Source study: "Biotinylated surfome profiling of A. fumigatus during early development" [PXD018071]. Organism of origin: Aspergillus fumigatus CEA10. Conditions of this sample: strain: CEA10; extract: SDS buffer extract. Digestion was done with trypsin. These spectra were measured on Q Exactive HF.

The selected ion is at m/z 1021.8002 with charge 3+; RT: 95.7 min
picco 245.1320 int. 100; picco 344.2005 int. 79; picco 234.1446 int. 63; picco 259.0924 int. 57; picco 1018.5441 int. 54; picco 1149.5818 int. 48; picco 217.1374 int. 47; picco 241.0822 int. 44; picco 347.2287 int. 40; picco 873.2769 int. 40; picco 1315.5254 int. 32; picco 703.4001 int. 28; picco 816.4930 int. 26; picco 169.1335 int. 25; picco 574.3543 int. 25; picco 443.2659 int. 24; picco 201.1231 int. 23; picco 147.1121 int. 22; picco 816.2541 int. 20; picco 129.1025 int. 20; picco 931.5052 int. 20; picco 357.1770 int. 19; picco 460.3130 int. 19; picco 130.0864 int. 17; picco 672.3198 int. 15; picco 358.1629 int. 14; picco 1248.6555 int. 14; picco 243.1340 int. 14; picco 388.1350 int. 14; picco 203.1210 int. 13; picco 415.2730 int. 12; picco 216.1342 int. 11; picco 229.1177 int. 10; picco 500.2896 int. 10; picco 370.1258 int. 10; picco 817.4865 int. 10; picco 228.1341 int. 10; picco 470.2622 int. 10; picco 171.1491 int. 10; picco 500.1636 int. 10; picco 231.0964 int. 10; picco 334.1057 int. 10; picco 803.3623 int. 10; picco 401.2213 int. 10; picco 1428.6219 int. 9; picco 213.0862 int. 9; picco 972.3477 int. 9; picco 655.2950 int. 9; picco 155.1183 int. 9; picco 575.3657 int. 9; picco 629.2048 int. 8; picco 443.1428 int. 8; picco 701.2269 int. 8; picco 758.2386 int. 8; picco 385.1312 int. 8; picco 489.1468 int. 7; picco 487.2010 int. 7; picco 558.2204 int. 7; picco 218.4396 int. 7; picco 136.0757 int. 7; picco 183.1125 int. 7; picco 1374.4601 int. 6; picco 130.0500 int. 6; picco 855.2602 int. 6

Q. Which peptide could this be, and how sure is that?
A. LMVVGPDDDEEDIEEEVMSDLENLLSK
Match confidence: 99%

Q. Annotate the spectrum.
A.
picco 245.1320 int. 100 [b2]; picco 344.2005 int. 79 [b3]; picco 234.1446 int. 63 [y2]; picco 259.0924 int. 57 [int(EE)]; picco 1018.5441 int. 54 [y9]; picco 1149.5818 int. 48 [y10]; picco 217.1374 int. 47 [a2]; picco 241.0822 int. 44 [int(EE-H2O)]; picco 347.2287 int. 40 [y3]; picco 873.2769 int. 40 [?]; picco 1315.5254 int. 32 [b12]; picco 703.4001 int. 28 [y6]; picco 816.4930 int. 26 [y7]; picco 169.1335 int. 25 [?]; picco 574.3543 int. 25 [y5]; picco 443.2659 int. 24 [b4]; picco 201.1231 int. 23 [int(LS)]; picco 147.1121 int. 22 [y1]; picco 816.2541 int. 20 [?]; picco 129.1025 int. 20 [y1-H2O]; picco 931.5052 int. 20 [y8]; picco 357.1770 int. 19 [int(LEN)]; picco 460.3130 int. 19 [y4]; picco 130.0864 int. 17 [y1-NH3]; picco 672.3198 int. 15 [?]; picco 358.1629 int. 14 [int(EDI)]; picco 1248.6555 int. 14 [y11]; picco 243.1340 int. 14 [int(IE)]; picco 388.1350 int. 14 [int(EEE)]; picco 203.1210 int. 13 [?]; picco 415.2730 int. 12 [a4]; picco 216.1342 int. 11 [y2-H2O]; picco 229.1177 int. 10 [int(DI)]; picco 500.2896 int. 10 [b5]; picco 370.1258 int. 10 [int(EEE-H2O)]; picco 817.4865 int. 10 [?]; picco 228.1341 int. 10 [int(NL)]; picco 470.2622 int. 10 [int(LENL)]; picco 171.1491 int. 10 [?]; picco 500.1636 int. 10 [?]; picco 231.0964 int. 10 [int(EE-CO)]; picco 334.1057 int. 10 [int(MSD)]; picco 803.3623 int. 10 [?]; picco 401.2213 int. 10 [?]; picco 1428.6219 int. 9 [b13]; picco 213.0862 int. 9 [int(PD)]; picco 972.3477 int. 9 [?]; picco 655.2950 int. 9 [?]; picco 155.1183 int. 9 [?]; picco 575.3657 int. 9 [?]; picco 629.2048 int. 8 [?]; picco 443.1428 int. 8 [int(PDDD)]; picco 701.2269 int. 8 [int(PDDDEE)]; picco 758.2386 int. 8 [?]; picco 385.1312 int. 8 [?]; picco 489.1468 int. 7 [int(DDEE)]; picco 487.2010 int. 7 [int(EEDI)]; picco 558.2204 int. 7 [?]; picco 218.4396 int. 7 [?]; picco 136.0757 int. 7 [?]; picco 183.1125 int. 7 [int(LS-H2O)]; picco 1374.4601 int. 6 [?]; picco 130.0500 int. 6 [?]; picco 855.2602 int. 6 [?]